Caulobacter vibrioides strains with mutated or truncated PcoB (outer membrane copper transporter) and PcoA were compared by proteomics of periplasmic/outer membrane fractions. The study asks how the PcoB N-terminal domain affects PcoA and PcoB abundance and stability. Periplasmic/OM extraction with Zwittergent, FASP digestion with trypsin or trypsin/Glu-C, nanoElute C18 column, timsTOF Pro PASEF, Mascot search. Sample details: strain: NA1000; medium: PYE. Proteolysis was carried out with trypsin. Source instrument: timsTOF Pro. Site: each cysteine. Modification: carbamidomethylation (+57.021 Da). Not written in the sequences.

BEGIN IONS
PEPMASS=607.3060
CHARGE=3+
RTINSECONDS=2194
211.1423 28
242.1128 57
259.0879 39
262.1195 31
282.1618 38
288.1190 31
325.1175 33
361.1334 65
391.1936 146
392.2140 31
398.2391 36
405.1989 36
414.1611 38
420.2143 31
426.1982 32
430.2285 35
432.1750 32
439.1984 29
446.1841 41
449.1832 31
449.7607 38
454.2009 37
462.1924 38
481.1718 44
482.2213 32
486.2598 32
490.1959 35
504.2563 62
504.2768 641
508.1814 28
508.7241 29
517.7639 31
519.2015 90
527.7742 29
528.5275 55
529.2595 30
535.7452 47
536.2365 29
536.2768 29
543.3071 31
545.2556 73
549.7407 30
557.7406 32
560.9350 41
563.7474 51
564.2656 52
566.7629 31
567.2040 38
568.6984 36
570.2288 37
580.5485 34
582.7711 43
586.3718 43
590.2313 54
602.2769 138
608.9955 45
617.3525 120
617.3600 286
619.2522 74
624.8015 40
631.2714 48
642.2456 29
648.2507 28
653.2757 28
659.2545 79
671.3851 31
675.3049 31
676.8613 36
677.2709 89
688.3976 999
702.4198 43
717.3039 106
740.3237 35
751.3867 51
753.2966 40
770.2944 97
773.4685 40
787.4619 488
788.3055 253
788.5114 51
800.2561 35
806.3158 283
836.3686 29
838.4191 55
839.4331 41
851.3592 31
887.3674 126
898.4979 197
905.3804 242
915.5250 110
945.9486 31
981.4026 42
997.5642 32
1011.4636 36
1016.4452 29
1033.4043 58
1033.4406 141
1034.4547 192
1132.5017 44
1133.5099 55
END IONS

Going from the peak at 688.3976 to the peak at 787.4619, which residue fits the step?
The spacing comes out at 99.0643. That corresponds to valine (V), residue mass 99.0684.

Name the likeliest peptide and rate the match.
STGDTGSAEVQVAILSER
How sure: firm, 99%

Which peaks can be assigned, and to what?
391.1936 -> y3 | 504.2768 -> y4 | 617.3600 -> y5 | 688.3976 -> y6 | 787.4619 -> y7 | 915.5250 -> y8 | 361.1334 -> b4 | 519.2015 -> b6 | 677.2709 -> b8 | 806.3158 -> b9 | 905.3804 -> b10 | 1033.4406 -> b11 | 1132.5017 -> b12 | 486.2598 -> y4-18 | 898.4979 -> y8-17 | 997.5642 -> y9-17 | 659.2545 -> b8-18 | 788.3055 -> b9-18 | 887.3674 -> b10-18 | 288.1190 -> internal-SAE | 398.2391 -> internal-VQVA | 1133.5099 -> b12 13C

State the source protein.
Small ribosomal subunit protein uS15 (rpsO, B8GWZ1), residues 18 to 35.

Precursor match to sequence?
Error +0.1 ppm vs. calculated m/z 607.3059.